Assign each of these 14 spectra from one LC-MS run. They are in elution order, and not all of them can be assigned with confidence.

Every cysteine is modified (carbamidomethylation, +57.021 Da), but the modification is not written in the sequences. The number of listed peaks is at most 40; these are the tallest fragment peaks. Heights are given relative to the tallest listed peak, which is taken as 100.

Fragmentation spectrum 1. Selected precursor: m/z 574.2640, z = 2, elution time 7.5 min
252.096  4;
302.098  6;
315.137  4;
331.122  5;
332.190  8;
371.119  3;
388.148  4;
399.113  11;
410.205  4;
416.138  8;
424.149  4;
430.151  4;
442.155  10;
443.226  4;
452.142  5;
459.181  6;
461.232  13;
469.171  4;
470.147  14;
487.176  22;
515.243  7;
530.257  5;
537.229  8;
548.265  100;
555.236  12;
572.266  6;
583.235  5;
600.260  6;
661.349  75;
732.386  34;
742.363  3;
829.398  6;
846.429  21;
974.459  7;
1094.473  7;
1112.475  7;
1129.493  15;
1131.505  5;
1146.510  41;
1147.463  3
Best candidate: GDENAISENAK, firm, 99%
Precursor error: -1.6 ppm
Protein's organism: Akkermansia muciniphila
Fragment ions: 548.265 [y(5)] | 661.349 [y(6)] | 732.386 [y(7)] | 487.176 [b(5)] | 846.429 [y(8)] | 470.147 [b(5)-NH3] | 461.232 [y(4)] | 399.113 [b(4)-NH3] | 416.138 [b(4)] | 332.190 [y(3)] | 829.398 [y(8)-NH3] | 600.260 [b(6)] | 302.098 [b(3)] | 459.181 [a(5)] | 572.266 [a(6)] | 331.122 [SEN internal] | 530.257 [y(5)-H2O] | 583.235 [b(6)-NH3] | 388.148 [a(4)] | 443.226 [y(4)-H2O]

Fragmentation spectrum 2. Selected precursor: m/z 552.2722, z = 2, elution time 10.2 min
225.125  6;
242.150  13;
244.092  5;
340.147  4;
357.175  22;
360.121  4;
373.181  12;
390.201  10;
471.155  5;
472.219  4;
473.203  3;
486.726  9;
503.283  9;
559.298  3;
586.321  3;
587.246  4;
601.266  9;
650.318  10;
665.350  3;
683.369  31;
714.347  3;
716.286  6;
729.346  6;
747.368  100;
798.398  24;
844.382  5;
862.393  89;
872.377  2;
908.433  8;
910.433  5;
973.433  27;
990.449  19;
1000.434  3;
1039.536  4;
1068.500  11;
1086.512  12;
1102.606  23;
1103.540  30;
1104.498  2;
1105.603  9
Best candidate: LQDPM[+15.9949]LNEK, firm, 99%
Precursor error: -2.7 ppm
Protein's organism: Akkermansia muciniphila
Fragment ions: 747.368 [y(6)] | 862.393 [y(7)] | 683.369 [y(6)-CH4SO] | 1103.540 [precursor] | 973.433 [y(8)-NH3] | 798.398 [y(7)-CH4SO] | 357.175 [b(3)] | 990.449 [y(8)] | 242.150 [b(2)] | 390.201 [y(3)] | 650.318 [y(5)] | 486.726 [y(8)-H2O(2+)] | 601.266 [b(5)] | 503.283 [y(4)] | 225.125 [b(2)-NH3] | 729.346 [y(6)-H2O] | 244.092 [QD internal] | 844.382 [y(7)-H2O] | 472.219 [PM[+15.9949]LN internal] | 360.121 [DPM[+15.9949] internal] | 340.147 [b(3)-NH3] | 586.321 [y(5)-CH4SO] | 714.347 [b(6)] | 473.203 [DPM[+15.9949]L internal]

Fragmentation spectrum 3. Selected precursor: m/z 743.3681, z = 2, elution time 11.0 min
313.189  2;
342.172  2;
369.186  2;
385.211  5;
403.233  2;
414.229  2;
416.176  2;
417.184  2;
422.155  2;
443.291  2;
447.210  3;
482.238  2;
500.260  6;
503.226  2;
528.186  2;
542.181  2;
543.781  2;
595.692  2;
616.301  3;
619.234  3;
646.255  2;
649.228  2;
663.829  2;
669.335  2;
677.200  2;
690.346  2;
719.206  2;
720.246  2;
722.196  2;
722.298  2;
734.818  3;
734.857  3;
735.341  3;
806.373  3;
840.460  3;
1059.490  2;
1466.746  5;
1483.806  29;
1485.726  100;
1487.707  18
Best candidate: DGKDETLNINPNR, good, 90%
Precursor error: -0.2 ppm
Protein's organism: Akkermansia muciniphila
Fragment ions: 1485.726 [precursor] | 500.260 [y(4)] | 734.857 [precursor-NH3(2+)] | 840.460 [y(7)] | 528.186 [b(5)-NH3] | 369.186 [y(3)-NH3] | 416.176 [b(4)]

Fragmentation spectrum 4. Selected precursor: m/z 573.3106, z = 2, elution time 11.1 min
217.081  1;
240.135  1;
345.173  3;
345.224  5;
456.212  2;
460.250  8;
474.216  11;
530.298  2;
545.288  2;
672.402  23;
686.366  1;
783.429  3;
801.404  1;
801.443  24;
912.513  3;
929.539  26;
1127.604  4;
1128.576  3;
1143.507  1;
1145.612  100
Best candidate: SEKEVLDAVR, firm, 99%
Precursor error: -1.9 ppm
Protein's organism: Akkermansia muciniphila
Fragment ions: 1145.612 [precursor] | 929.539 [y(8)] | 801.443 [y(7)] | 672.402 [y(6)] | 474.216 [b(4)] | 460.250 [y(4)] | 345.224 [y(3)] | 783.429 [y(7)-H2O] | 345.173 [b(3)] | 912.513 [y(8)-NH3] | 456.212 [b(4)-H2O] | 801.404 [b(7)] | 686.366 [b(6)] | 217.081 [b(2)]

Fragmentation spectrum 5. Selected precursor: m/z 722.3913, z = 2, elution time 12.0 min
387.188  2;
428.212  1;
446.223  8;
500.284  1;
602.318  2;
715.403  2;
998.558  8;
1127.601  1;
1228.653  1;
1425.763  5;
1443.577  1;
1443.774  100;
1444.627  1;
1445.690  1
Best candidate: SKTEPSVIIQADR, good, 90%
Precursor error: -3.4 ppm
Protein's organism: Akkermansia muciniphila
Fragment ions: 1443.774 [precursor] | 998.558 [y(9)] | 446.223 [b(4)] | 715.403 [y(6)] | 602.318 [y(5)] | 428.212 [b(4)-H2O] | 1228.653 [y(11)] | 1127.601 [y(10)]

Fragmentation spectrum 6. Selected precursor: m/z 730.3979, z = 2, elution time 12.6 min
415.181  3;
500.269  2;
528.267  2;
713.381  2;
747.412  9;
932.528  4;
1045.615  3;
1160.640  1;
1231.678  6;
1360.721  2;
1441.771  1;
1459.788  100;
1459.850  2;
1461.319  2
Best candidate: VEADIGKPQIAYR, firm, 99%
Precursor error: -1.3 ppm
Protein's organism: Akkermansia muciniphila
Fragment ions: 1459.788 [precursor] | 747.412 [y(6)] | 1231.678 [y(11)] | 932.528 [y(8)] | 415.181 [b(4)] | 1045.615 [y(9)] | 1360.721 [y(12)] | 500.269 [a(5)] | 713.381 [b(7)] | 528.267 [b(5)] | 1160.640 [y(10)]

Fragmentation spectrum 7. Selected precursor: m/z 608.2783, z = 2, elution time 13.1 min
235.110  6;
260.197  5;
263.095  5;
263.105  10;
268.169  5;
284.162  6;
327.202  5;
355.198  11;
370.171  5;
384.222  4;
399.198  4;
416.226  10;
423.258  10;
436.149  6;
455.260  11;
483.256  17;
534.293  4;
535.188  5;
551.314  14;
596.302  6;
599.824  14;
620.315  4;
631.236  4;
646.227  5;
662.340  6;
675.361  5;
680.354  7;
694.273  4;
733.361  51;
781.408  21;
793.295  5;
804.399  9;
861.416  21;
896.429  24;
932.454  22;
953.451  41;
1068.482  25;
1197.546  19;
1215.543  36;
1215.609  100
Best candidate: FDGDTEQYLK, firm, 99%
Precursor error: -2.9 ppm
Protein's organism: Akkermansia muciniphila
Fragment ions: 953.451 [y(8)] | 1215.543 [precursor] | 1068.482 [y(9)] | 896.429 [y(7)] | 781.408 [y(6)] | 551.314 [y(4)] | 263.105 [b(2)] | 423.258 [y(3)] | 680.354 [y(5)] | 235.110 [a(2)] | 662.340 [y(5)-H2O] | 793.295 [b(7)] | 260.197 [y(2)] | 534.293 [y(4)-NH3]

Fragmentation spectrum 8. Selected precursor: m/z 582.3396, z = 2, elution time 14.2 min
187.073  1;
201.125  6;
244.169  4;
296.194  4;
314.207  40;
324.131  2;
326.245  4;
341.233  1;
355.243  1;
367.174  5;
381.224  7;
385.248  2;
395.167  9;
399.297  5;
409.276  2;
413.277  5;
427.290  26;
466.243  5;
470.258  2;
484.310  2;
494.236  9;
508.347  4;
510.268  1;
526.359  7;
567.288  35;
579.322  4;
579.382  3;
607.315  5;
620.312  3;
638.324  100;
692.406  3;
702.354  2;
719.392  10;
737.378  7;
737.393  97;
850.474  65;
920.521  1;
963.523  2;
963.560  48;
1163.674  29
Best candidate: SILLVAGEHPK, firm, 99%
Precursor error: -5.5 ppm
Protein's organism: Akkermansia muciniphila
Fragment ions: 638.324 [y(6)] | 737.393 [y(7)] | 850.474 [y(8)] | 963.560 [y(9)] | 314.207 [b(3)] | 567.288 [y(5)] | 1163.674 [precursor] | 427.290 [b(4)] | 719.392 [y(7)-H2O] | 395.167 [AGEH internal] | 526.359 [b(5)] | 381.224 [y(3)] | 201.125 [b(2)] | 399.297 [a(4)] | 326.245 [LLV internal] | 508.347 [b(5)-H2O] | 244.169 [y(2)] | 296.194 [b(3)-H2O] | 579.382 [b(6)-H2O] | 620.312 [y(6)-H2O] | 409.276 [b(4)-H2O] | 324.131 [GEH internal] | 187.073 [GE internal] | 510.268 [y(4)] | 920.521 [b(9)]

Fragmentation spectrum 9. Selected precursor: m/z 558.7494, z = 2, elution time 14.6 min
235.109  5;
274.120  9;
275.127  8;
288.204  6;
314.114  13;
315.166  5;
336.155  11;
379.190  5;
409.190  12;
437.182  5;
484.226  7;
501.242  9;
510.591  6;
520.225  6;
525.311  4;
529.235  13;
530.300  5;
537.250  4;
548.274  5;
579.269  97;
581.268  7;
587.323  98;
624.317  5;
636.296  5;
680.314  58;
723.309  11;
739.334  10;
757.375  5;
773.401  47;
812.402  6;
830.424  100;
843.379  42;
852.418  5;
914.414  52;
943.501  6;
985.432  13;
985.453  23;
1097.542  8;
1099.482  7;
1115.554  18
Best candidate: MAAYTPCFR, firm, 99%
Precursor error: -4.5 ppm
Protein's organism: Akkermansia muciniphila
Fragment ions: 579.269 [y(4)] | 680.314 [y(5)] | 914.414 [y(7)] | 843.379 [y(6)] | 985.453 [y(8)] | 409.190 [a(4)] | 336.155 [AYT internal] | 274.120 [b(3)] | 484.226 [y(8)-H2O(2+)] | 520.225 [b(5)-H2O] | 437.182 [b(4)]
Looks chimeric with: GDIGWGNQIR (2+), giving 529.235 [b(5)] | 530.300 [y(4)] | 587.323 [y(5)] | 773.401 [y(6)] | 830.424 [y(7)] | 943.501 [y(8)]

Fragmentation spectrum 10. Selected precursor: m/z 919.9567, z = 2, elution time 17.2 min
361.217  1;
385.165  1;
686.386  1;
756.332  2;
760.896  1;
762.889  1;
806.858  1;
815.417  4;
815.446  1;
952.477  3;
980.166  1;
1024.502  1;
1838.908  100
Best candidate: SEVSEEILHEPLDSVR, good, 90%
Precursor error: -3.8 ppm
Protein's organism: Akkermansia muciniphila
Fragment ions: 1838.908 [precursor] | 815.417 [y(7)] | 952.477 [y(8)] | 756.332 [b(7)-H2O] | 385.165 [b(4)-H2O] | 686.386 [y(6)] | 1024.502 [b(9)] | 361.217 [y(3)]

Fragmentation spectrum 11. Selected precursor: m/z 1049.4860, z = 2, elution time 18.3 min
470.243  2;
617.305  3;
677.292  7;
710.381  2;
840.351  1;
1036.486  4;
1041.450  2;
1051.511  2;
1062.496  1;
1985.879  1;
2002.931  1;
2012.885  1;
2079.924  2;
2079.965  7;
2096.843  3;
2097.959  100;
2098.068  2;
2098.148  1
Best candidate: IPCVFSQETPVYPTCDGK, good, 90%
Precursor error: +1.3 ppm
Protein's organism: Akkermansia muciniphila
Fragment ions: 2097.959 [precursor] | 677.292 [y(6)] | 1036.486 [y(9)] | 617.305 [b(5)] | 470.243 [b(4)] | 840.351 [y(7)] | 1062.496 [b(9)]

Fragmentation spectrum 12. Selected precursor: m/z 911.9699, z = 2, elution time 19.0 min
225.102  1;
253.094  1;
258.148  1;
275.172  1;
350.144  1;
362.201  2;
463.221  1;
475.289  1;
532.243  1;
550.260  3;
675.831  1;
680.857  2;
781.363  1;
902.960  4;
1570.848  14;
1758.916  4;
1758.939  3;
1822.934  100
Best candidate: DHPISPVM[+15.9949]LGDAVLSQK, good, 90%
Precursor error: -2.3 ppm
Protein's organism: Akkermansia muciniphila
Fragment ions: 1822.934 [precursor] | 1570.848 [y(15)] | 902.960 [precursor-H2O(2+)] | 550.260 [b(5)] | 680.857 [y(13)(2+)] | 362.201 [y(3)] | 532.243 [b(5)-H2O] | 253.094 [b(2)] | 463.221 [b(4)] | 475.289 [y(4)] | 225.102 [a(2)] | 258.148 [y(2)-NH3] | 275.172 [y(2)] | 350.144 [b(3)]

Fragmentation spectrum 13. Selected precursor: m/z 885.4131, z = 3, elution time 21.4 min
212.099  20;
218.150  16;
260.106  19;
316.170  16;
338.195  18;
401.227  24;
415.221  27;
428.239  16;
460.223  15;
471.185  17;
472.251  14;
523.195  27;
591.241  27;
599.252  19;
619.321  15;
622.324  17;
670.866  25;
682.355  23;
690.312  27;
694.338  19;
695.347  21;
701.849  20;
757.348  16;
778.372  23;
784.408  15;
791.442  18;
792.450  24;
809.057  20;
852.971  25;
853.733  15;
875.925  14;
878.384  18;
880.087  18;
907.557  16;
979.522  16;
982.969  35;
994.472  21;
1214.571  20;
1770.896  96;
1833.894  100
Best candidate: TETMQVMPELTM[+15.9949]ASHFVGVPYNR, tentative, 60%
Fragment ions: 1833.894 [y(16)] | 982.969 [y(17)(2+)] | 591.241 [b(5)] | 690.312 [b(6)] | 316.170 [y(5)-NH3(2+)] | 460.223 [TMQV internal]

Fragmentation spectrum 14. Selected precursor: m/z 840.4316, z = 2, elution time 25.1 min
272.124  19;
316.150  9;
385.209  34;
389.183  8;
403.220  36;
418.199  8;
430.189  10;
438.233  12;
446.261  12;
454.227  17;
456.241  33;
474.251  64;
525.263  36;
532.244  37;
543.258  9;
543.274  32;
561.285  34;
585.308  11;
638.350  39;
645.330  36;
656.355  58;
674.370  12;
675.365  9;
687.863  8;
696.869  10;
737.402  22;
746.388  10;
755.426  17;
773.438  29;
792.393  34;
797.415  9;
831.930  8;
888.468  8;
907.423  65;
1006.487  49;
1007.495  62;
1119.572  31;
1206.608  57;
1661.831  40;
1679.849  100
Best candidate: STTLASIVDFINQDR, firm, 99%
Precursor error: -2.4 ppm
Protein's organism: Akkermansia muciniphila
Fragment ions: 1679.849 [precursor] | 907.423 [y(7)] | 474.251 [b(5)] | 1007.495 [y(8) M+1] | 656.355 [b(7)-H2O] | 1206.608 [y(10)] | 1006.487 [y(8)] | 532.244 [y(4)] | 403.220 [b(4)] | 645.330 [y(5)] | 792.393 [y(6)] | 385.209 [b(4)-H2O] | 561.285 [b(6)] | 456.241 [b(5)-H2O] | 543.274 [b(6)-H2O] | 1119.572 [y(9)] | 773.438 [b(8)] | 272.124 [b(3)-H2O] | 755.426 [b(8)-H2O] | 674.370 [b(7)] | 446.261 [a(5)] | 746.388 [y(13)(2+)] | 888.468 [b(9)] | 831.930 [precursor-NH3(2+)] | 418.199 [y(3)]

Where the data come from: The sample material stems from Akkermansia muciniphila ATCC BAA-835. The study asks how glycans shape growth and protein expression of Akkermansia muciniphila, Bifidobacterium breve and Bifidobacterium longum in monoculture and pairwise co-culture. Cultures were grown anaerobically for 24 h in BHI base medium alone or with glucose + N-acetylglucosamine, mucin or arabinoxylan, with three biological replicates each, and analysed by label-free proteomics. Recorded for this sample: strain: ATCC BAA-835; treatment: monoculture; medium: BHI base medium; material: cell pellet; time: 24 h. The digestion used trypsin. Acquisition was done on timsTOF Pro.